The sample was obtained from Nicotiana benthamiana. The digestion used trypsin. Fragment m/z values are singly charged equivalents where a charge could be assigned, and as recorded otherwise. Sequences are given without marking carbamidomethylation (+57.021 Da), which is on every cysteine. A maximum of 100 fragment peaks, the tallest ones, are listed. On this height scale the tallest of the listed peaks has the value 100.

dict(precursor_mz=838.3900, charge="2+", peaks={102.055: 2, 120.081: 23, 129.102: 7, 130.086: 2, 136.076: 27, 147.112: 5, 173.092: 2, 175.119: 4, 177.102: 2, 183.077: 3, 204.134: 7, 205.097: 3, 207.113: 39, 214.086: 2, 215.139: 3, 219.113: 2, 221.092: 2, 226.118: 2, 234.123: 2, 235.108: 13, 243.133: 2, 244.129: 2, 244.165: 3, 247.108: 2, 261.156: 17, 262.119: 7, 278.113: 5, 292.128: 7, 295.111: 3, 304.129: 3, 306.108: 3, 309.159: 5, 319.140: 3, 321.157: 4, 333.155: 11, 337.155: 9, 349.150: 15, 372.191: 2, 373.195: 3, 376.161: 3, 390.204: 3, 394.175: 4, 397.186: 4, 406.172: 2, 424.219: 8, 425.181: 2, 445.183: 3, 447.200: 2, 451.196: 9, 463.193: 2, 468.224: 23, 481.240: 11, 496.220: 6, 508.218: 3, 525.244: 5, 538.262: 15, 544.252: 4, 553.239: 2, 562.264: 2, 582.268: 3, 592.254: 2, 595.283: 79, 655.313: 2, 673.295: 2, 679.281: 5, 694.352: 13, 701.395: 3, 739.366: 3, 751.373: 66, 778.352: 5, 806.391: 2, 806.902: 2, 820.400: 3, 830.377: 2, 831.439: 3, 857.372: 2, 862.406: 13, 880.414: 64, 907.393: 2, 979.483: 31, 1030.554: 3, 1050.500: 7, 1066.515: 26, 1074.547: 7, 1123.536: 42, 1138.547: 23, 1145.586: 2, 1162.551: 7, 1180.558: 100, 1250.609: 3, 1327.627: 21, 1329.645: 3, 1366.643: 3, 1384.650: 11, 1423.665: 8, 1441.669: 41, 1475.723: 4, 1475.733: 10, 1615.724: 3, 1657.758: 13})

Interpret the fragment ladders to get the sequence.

Neutral precursor mass: 1674.765 Da, from m/z 838.3900 at charge 2+.

y series, C-terminal end first, starting from the mass of water plus a proton (19.018):
y1 147.112: +128.094 = K
y2 204.134: +57.022 = G
y3 261.156: +57.022 = G
y4 424.219: +163.063 = Y
y5 481.240: +57.021 = G
y6 538.262: +57.022 = G
y7 595.283: +57.021 = G
y8 694.352: +99.069 = V
y9 751.373: +57.021 = G
y10 880.414: +129.041 = E
y11 979.483: +99.069 = V
y12 1066.515: +87.032 = S
y13 1123.536: +57.021 = G
y14 1180.558: +57.022 = G
y15 1327.627: +147.069 = F
y16 1384.650: +57.023 = G
y17 1441.669: +57.019 = G
Spacing between the final y ion and MH+: 234.10 = tentatively A + Y, or F + S, or H + P, order unknown

b ladder from the N-terminus, baseline proton = 1.007:
b2 235.108: +234.101 = tentatively A + Y, or F + S, or H + P, order unknown
b3 292.128: +57.020 = G
b4 349.150: +57.022 = G
b5 496.220: +147.070 = F
b6 553.239: +57.019 = G

From these steps alone: [234.101 Da]GGFGGSVEGVGGGYGGK.

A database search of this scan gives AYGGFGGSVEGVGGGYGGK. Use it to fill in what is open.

The gap of 234.101 is AY, calculated 234.100.
Calculated mass 1674.764 Da; observed 1674.765 Da.

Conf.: 0.99
Fragment assignments:
imm. E	102.055
imm. F	120.081
y1-H2O	129.102
y1-NH3	130.086
imm. Y	136.076
y1	147.112
int. GF-CO	177.102
y2	204.134
int. GF	205.097
a2	207.113
int. YG	221.092
b2	235.108
y3-NH3	244.129
y3	261.156
int. GGF	262.119
int. YGG	278.113
b3	292.128
int. GGFG	319.140
a4	321.157
b4	349.150
y4	424.219
int. YGGF	425.181
a5	468.224
y5	481.240
b5	496.220
y12-NH3 2+	525.244
y6	538.262
b6	553.239
y14-NH3 2+	582.268
b7-H2O	592.254
y7	595.283
y15-H2O 2+	655.313
b8-H2O	679.281
y8	694.352
y9	751.373
b9-H2O	778.352
y10-H2O	862.406
y10	880.414
b10-H2O	907.393
y11	979.483
y12	1066.515
y13	1123.536
y14-H2O	1162.551
y14	1180.558
y15	1327.627
y16-H2O	1366.643
y16	1384.650
y17-H2O	1423.665
y17	1441.669